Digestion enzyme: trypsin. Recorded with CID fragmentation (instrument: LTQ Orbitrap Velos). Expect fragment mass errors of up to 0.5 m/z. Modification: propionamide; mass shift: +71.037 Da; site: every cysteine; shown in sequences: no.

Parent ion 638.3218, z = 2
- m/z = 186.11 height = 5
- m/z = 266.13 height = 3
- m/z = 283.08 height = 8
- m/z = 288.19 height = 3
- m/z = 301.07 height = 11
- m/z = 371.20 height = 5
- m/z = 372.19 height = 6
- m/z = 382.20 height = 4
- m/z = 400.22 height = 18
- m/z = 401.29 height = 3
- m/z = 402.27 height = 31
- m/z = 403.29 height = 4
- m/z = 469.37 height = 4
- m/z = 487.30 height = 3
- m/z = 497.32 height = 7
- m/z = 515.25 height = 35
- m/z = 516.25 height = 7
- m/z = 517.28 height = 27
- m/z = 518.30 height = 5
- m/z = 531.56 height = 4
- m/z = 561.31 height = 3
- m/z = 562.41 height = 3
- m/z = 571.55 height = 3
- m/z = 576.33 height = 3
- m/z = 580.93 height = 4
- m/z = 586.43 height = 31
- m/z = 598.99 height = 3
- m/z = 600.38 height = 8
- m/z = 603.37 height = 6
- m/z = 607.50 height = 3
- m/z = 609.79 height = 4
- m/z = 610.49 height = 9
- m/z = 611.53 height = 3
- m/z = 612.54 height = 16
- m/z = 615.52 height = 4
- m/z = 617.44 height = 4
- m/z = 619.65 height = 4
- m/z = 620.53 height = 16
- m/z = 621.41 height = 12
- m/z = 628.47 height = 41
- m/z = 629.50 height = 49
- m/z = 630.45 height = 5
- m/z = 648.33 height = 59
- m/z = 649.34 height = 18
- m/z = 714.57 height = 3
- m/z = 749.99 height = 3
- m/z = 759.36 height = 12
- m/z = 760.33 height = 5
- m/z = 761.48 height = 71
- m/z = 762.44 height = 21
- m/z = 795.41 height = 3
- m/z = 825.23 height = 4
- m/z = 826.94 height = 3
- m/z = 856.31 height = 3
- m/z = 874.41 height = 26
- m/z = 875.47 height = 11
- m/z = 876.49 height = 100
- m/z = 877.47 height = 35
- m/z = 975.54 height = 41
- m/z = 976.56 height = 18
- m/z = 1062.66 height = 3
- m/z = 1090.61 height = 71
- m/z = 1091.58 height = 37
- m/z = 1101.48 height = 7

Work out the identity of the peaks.
288.19 y2 +LR, 402.27 y3 +N, 517.28 y4 +D, 648.33 y5 +M, 761.48 y6 +I, 876.49 y7 +D, 975.54 y8 +V, 1090.61 y9 +D, 609.79 y10(2+) +K, 186.11 b2 +GK, 301.07 b3 +D, 400.22 b4 +V, 515.25 b5 +D, 628.47 b6 +I, 759.36 b7 +M, 874.41 b8 +D, 1101.48 b10 +NL, 283.08 b3-H2O, 382.20 b4-H2O, 497.32 b5-H2O, 856.31 b8-H2O, 487.30 a5, 600.38 a6, 629.50 p-H2O(2+), 401.29 b4 isotope, 403.29 y3 isotope, 516.25 b5 isotope, 518.30 y4 isotope, 649.34 y5 isotope, 760.33 b7 isotope, 762.44 y6 isotope, 875.47 b8 isotope, 877.47 y7 isotope, 976.56 y8 isotope, 1091.58 y9 isotope

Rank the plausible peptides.
GKDVDIMDNLR
Reliability: 99%
Next best: none

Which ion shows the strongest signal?
The identity of the m/z 876.49 peak is y7: the last 7 residues (DIMDNLR), charge 1+.

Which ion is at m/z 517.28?
m/z 517.28 is identified as y4, representing the last 4 residues (DNLR), charge 1+.

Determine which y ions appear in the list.
y2, y3, y4, y5, y6, y7, y8, y9 and y10.

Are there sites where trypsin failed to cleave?
1 skipped, after K2.